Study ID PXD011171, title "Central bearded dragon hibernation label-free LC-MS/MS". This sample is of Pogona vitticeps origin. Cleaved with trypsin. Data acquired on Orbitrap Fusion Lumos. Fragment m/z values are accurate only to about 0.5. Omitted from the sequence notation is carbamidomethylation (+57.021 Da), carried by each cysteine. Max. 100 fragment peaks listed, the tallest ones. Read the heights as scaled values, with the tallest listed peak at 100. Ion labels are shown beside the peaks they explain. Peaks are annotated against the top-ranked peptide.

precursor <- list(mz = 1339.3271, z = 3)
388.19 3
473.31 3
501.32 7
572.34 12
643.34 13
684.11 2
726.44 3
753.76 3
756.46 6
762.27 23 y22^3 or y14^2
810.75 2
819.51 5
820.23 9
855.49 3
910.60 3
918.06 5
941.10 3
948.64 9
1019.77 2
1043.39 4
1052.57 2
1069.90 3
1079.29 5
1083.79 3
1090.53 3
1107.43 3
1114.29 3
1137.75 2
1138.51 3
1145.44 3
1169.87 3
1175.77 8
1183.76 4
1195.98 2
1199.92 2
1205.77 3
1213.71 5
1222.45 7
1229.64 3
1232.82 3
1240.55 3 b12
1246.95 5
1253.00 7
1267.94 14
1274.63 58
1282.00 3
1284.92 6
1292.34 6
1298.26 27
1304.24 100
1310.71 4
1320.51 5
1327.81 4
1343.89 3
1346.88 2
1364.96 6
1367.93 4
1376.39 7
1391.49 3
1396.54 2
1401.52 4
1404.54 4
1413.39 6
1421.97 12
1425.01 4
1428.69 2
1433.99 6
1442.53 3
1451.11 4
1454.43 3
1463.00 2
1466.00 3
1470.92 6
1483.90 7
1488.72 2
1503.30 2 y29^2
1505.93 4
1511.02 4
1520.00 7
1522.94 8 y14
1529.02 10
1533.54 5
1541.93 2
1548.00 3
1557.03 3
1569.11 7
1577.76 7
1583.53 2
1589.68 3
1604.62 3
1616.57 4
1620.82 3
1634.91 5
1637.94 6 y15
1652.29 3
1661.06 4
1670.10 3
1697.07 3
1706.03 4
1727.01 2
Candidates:
- ADEEIAALVVDNGSGMCKAGFAGDDAPRAVFPSIVGRPR | 60%
- none of these | 40%
Measured neutral mass: 4014.959 Da